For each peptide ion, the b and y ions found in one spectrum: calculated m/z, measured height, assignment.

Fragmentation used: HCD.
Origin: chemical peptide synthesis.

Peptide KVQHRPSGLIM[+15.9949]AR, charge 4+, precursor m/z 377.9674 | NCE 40
165.101	16	b4+++
175.119	100	y1
197.099	1	y3++
228.171	6	b2
246.156	77	y2
253.641	4	y4++
325.198	8	b5++
356.229	2	b3
373.725	2	b6++
382.210	1	y7++
393.191	85	y3
417.241	4	b7++
445.751	38	b8++
493.288	4	b4
502.293	20	b9++
506.276	13	y4
632.353	4	b11++
649.389	6	b5
676.381	1	y6
763.413	4	y7
890.495	9	b8
1003.580	3	b9

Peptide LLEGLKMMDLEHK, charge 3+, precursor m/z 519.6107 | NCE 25
147.113	1	y1
227.175	20	b2
263.653	1	y4++
284.172	4	y2
356.218	2	b3
413.239	1	b4
452.207	1	y7++
516.254	3	y8++
526.298	3	y4
572.796	1	y9++
601.307	18	y10++
641.325	3	y5
665.828	100	y11++
722.370	28	y12++
772.366	3	y6
785.459	1	b7
903.406	4	y7
1031.501	2	y8
1031.526	2	b9

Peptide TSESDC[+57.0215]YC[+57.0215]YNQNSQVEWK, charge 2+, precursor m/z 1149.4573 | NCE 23
147.113	21	y1
333.192	67	y2
405.162	8	b4
462.235	100	y3
520.189	22	b5
561.303	40	y4
680.219	18	b6
689.362	18	y5
776.394	35	y6
843.283	38	b7
889.867	12	y13++
890.437	40	y7
947.380	8	y14++
990.896	38	y15++
1003.313	28	b8
1018.495	38	y8
1055.417	25	y16++
1098.933	5	y17++
1132.538	75	y9
1166.376	21	b9
1280.419	10	b10
1295.601	47	y10
1408.478	14	b11
1455.632	49	y11
1522.521	5	b12
1618.695	15	y12
1778.726	9	y13
1836.680	4	b15

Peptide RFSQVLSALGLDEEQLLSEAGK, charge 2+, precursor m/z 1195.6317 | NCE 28
204.134	45	y2
275.171	56	y3
404.214	19	y4
491.246	100	y5
604.330	49	y6
618.336	18	b5
717.414	17	y7
731.420	38	b6
818.452	33	b7
845.473	18	y8
893.970	34	b16++
974.515	26	y9
1002.573	63	b9
1103.558	34	y10
1172.679	41	b11
1287.706	46	b12
1388.690	22	y13
1545.791	25	b14

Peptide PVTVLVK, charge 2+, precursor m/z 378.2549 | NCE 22
147.113	17	y1
197.128	30	b2
246.181	8	y2
298.176	6	b3
359.265	6	y3
397.245	8	b4
458.334	5	y4
510.329	16	b5
559.381	100	y5
609.397	4	b6
658.450	40	y6

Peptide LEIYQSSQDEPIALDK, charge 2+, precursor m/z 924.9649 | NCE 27
147.113	7	y1
243.134	96	b2
262.140	37	y2
356.218	57	b3
375.224	26	y3
446.261	41	y4
519.281	13	b4
559.345	3	y5
647.340	12	b5
656.398	57	y6
665.828	9	y12++
734.372	7	b6
747.360	15	y13++
785.440	17	y7
803.902	8	y14++
821.404	2	b7
900.467	24	y8
949.463	3	b8
1028.526	16	y9
1064.490	5	b9
1115.558	43	y10
1193.532	8	b10
1202.590	100	y11
1290.585	1	b11
1330.649	34	y12
1403.669	3	b12
1493.712	32	y13
1587.790	3	b14
1606.796	7	y14

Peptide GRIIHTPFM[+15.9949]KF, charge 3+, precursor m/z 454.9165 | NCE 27
166.086	82	y1
214.130	6	b2
289.182	100	b5++
294.181	15	y2
339.706	90	b6++
343.173	46	y5++
393.696	8	y6++
440.298	38	b4
461.767	9	b8++
535.284	11	b9++
577.357	63	b5
588.285	12	y4
678.405	21	b6
685.338	62	y5
786.385	5	y6

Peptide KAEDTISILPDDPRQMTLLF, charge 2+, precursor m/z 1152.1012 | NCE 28
329.182	4	b3
444.209	9	b4
545.257	3	b5
658.341	14	b6
745.373	7	b7
858.457	22	b8
905.954	3	b16++
956.478	7	b17++
971.541	35	b9
1005.555	100	y8
1013.020	11	b18++
1069.562	16	b19++
1120.582	7	y9
1183.620	2	b11
1298.647	22	b12
1332.662	24	y11
1445.746	9	y12

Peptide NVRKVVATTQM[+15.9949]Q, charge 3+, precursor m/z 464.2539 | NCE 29
147.076	100	y1
214.119	9	b2
294.112	37	y2
299.195	18	b5++
348.729	17	b6++
384.248	6	b7++
422.170	1	y3
434.772	10	b8++
485.296	35	b9++
498.315	15	b4
549.325	61	b10++
597.383	16	b5
622.843	13	b11++
696.452	8	b6
767.489	8	b7
868.536	4	b8
969.584	3	b9
1097.643	2	b10